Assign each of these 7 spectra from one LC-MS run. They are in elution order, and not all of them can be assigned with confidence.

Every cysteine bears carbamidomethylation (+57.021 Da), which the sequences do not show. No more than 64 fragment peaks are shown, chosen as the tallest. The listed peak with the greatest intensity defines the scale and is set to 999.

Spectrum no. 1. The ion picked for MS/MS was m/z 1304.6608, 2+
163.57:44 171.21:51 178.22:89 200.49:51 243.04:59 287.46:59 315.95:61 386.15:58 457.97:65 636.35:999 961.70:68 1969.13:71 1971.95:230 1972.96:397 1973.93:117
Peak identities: 636.35: y5, 1972.96: b16
ID: CCVNPFLYAFIGVKFRNDLFK - 0.60

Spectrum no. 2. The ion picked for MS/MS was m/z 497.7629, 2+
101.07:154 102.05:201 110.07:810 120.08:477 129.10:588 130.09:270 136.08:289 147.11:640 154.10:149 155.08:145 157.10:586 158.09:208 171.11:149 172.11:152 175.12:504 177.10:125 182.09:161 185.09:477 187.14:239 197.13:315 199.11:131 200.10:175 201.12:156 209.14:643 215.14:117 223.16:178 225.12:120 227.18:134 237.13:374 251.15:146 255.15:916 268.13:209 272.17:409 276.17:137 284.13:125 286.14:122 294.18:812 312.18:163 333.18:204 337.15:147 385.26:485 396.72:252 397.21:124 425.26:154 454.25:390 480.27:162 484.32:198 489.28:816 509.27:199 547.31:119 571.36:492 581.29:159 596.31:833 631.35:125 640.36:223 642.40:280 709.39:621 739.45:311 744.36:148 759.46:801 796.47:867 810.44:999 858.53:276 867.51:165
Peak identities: 147.11: y1, 294.18: y2, 509.27: y4, 596.31: y5, 709.39: y6, 810.44: y7, 454.25: y8^2+, 185.09: b2, 286.14: b3, 129.10: y1-H2O, 130.09: y1-NH3, 276.17: y2-H2O, 396.72: y7-H2O^2+, 268.13: b3-H2O, 157.10: a2, 101.07: Q immonium, 120.08: F immonium
ID: SPTLSSQFK - 0.99
Error: -1.9 ppm | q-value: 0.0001 | Protein: Unconventional myosin-VIIa (MYO7A, Q13402) | Order taken from the database: S6-Q7
Probably mixed in: QAGPASVPLR/2 at m/z 498.28, with 175.12: y1, 200.10: b2, 385.26: y3, 484.32: y4, 571.36: y5, 642.40: y6, 739.45: y7, 796.47: y8, 867.51: y9

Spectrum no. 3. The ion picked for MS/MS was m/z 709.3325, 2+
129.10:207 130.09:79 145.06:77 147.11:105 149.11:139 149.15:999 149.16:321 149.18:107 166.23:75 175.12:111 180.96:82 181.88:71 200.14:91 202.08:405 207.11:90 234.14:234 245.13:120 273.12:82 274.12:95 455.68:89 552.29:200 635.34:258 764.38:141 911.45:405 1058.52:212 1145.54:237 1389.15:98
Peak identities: 147.11: y1, 234.14: y2, 635.34: y6, 764.38: y7, 911.45: y8, 1058.52: y9, 1145.54: y10, 145.06: b2, 202.08: b3, 273.12: b4, 129.10: y1-H2O, 130.09: y1-NH3, 245.13: a4
ID: SGGASFFESQSVSK - 0.99
Error: -1.2 ppm | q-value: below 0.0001 | Protein: Bridge-like lipid transfer protein family member 1 (BLTP1, Q2LD37) | Order taken from the database: S1-G2, S9-V12

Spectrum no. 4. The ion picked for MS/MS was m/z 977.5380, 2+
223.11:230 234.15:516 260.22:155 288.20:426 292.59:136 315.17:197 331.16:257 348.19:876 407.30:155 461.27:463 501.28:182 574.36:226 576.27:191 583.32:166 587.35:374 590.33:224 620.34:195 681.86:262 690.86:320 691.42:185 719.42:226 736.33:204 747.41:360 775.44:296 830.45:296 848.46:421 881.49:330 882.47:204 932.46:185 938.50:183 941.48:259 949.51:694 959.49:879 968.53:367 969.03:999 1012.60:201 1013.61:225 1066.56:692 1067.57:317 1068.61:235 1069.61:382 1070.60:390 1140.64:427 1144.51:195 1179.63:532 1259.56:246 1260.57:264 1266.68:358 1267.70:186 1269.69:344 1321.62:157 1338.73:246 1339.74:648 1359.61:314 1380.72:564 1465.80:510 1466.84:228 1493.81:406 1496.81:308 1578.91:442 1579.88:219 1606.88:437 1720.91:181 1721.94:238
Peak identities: 234.15: y2, 348.19: y3, 461.27: y4, 574.36: y5, 775.44: y7, 583.32: b5, 881.49: b8, 938.50: b9, 1066.56: b10, 1179.63: b11, 590.33: b11^2+, 1266.68: b12, 1380.72: b13, 690.86: b13^2+, 1493.81: b14, 747.41: b14^2+, 1606.88: b15, 1720.91: b16, 331.16: y3-NH3, 681.86: b13-H2O^2+, 1465.80: a14, 968.53: prec-H2O^2+, 969.03: prec-NH3^2+, 315.17: internal LSN
ID: RPTVEQGLGQLSNLLNSK - 0.99
Error: -1.5 ppm | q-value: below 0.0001 | Protein: Plexin-B1 (PLXNB1, O43157) | Order taken from the database: R1-E5, Q6-L8, S17-K18

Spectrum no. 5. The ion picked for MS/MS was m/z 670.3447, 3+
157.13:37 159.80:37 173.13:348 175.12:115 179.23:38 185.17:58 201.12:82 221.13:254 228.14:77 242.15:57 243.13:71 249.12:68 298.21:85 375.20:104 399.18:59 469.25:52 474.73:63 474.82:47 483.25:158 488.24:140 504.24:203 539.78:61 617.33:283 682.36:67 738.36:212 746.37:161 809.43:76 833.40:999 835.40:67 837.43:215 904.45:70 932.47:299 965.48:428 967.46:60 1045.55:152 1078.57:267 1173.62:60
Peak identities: 175.12: y1, 965.48: y8, 483.25: y8^2+, 1078.57: y9, 539.78: y9^2+, 375.20: b3, 474.73: y8-NH3^2+
ID: FQVNAQSGVISTRM(+15.99)ALDR - 0.60
Probably mixed in: FNHPEIVQLVSELEAER/3 at m/z 670.68, with 504.24: y4, 617.33: y5, 738.36: b6, 746.37: y6, 833.40: y7, 837.43: b7, 932.47: y8, 1045.55: y9

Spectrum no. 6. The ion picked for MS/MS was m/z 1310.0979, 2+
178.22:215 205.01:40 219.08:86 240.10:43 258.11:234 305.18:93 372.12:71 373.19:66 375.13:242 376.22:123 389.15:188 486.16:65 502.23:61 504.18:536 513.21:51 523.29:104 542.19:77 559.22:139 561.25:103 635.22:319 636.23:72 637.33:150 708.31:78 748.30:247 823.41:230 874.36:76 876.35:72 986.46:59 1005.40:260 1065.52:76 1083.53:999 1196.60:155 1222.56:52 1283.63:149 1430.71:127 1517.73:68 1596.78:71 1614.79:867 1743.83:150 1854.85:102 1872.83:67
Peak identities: 305.18: y3, 376.22: y4, 523.29: y5, 637.33: y6, 823.41: y7, 986.46: y8, 1083.53: y9, 1196.60: y10, 1283.63: y11, 1430.71: y12, 1517.73: y13, 1614.79: y14, 1743.83: y15, 375.13: b3, 504.18: b4, 635.22: b5, 748.30: b6, 876.35: b7, 1005.40: b8, 1065.52: y9-H2O, 1596.78: y14-H2O, 1854.85: y16-NH3, 486.16: b4-H2O, 219.08: a2, 240.10: internal QE-H2O, 258.11: internal QE, 373.19: internal MLQ, 389.15: internal MQE, 502.23: internal QEML, 561.25: internal PYWN
ID: DMQEMLQEPSFSLPYWNFATGK - 0.99
Error: -0.3 ppm | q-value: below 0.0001 | Protein: 5,6-dihydroxyindole-2-carboxylic acid oxidase (TYRP1, P17643) | Order taken from the database: D1-Q3, T20-K22

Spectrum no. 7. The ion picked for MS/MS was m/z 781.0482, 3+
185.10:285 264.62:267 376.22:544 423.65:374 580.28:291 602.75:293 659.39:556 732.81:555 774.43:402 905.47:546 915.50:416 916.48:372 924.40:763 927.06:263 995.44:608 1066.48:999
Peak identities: 376.22: y4, 774.43: y8, 905.47: y9, 924.40: b9, 995.44: b10, 1066.48: b11
ID: (+42.01)-ASDASHALEAALEQMDGIIAGTK - 0.90
Error: -1.7 ppm | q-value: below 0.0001 | Protein: Liprin-beta-2 (PPFIBP2, Q8ND30) | Order taken from the database: A1-E9, L12-Q14, D16-I19, A20-K23

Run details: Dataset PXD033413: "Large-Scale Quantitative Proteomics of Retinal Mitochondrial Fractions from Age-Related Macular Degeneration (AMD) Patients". Source species: Homo sapiens. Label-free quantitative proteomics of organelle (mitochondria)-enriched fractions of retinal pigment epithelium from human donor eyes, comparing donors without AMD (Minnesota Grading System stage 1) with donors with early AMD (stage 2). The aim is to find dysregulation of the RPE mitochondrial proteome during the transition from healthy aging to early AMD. The digesting enzyme was trypsin. Acquisition instrument: Orbitrap Fusion Lumos.